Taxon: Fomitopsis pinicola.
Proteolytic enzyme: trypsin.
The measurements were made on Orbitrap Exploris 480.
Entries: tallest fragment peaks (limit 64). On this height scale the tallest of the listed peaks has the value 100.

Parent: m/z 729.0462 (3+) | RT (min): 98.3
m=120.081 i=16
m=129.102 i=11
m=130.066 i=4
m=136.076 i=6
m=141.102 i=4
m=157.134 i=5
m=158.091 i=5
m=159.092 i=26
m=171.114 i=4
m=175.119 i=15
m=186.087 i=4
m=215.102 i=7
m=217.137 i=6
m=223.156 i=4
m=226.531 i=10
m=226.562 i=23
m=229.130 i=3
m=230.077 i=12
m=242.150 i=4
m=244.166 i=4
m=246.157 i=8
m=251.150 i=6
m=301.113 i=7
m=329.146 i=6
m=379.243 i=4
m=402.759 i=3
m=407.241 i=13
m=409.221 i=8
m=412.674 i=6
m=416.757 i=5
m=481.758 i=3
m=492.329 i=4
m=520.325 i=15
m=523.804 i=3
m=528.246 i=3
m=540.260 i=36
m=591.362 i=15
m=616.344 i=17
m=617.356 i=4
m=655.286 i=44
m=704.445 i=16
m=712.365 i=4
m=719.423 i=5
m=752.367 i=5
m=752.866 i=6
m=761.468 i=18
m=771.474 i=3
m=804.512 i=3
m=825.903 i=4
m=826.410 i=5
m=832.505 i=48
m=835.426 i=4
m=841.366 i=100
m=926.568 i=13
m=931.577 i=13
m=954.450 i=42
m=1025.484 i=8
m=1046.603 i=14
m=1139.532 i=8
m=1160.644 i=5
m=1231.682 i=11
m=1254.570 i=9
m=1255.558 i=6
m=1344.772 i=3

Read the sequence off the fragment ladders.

Precursor at m/z 729.0462 and 3+, hence neutral mass 2184.117 Da.

y ladder from the C-terminus, baseline water + proton = 19.018:
y1 175.119: +156.101 = R
y2 246.157: +71.038 = A
y3 409.221: +163.064 = Y
y4 540.260: +131.039 = M
y5 655.286: +115.026 = D
y6 841.366: +186.080 = W
y7 954.450: +113.084 = L/I
y8 1025.484: +71.034 = A
y9 1139.532: +114.048 = N
y10 1254.570: +115.038 = D
Whole peptide (MH+) minus the last y ion: 930.55 = a gap, left open

b series (read from the N-terminus; start 1.007, a proton):
b 407.241: +406.234 = a gap, left open
b 520.325: +113.084 = L/I
b 591.362: +71.037 = A
b 704.445: +113.083 = L/I
b 761.468: +57.023 = G
b 832.505: +71.037 = A
b 931.577: +99.072 = V
b 1046.603: +115.026 = D
b 1160.644: +114.041 = N
b 1231.682: +71.038 = A
b 1344.772: +113.090 = L/I

These singly charged ions give only part of the sequence: {406.234}LALGAVDNALWDMYAR. Mass does not tell L from I, so L stands for either.

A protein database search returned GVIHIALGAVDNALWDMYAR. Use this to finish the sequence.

GVIH accounts for the 406.234 gap (calc. 406.233).
The whole peptide comes to 2184.115 Da, against 2184.117 measured.

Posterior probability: 0.99
Fragment assignments: 841.37 is y6; 832.51 is b9; 655.29 is y5; 954.45 is y7; 540.26 is y4; 159.09 is W immonium; 761.47 is b8; 616.34 is b13^2+; 704.45 is b7; 520.33 is b5; 175.12 is y1; 591.36 is b6; 1046.60 is b11; 407.24 is b4; 931.58 is b10; 230.08 is internal DN; 129.10 is a2; 1231.68 is b13; 1254.57 is y10; 1025.48 is y8; 1139.53 is y9; 246.16 is y2; 409.22 is y3; 215.10 is internal VD; 301.11 is internal DNA; 412.67 is y6-17^2+; 136.08 is Y immonium; 329.15 is internal VDN; 251.15 is internal IH; 1160.64 is b12; 158.09 is y1-17; 416.76 is b9^2+; 492.33 is a5; 223.16 is internal IH-28; 242.15 is internal ALG; 171.11 is internal LG; 186.09 is internal NA; 379.24 is a4; 523.80 is b11^2+; 229.13 is y2-17; 1344.77 is b14; 804.51 is a9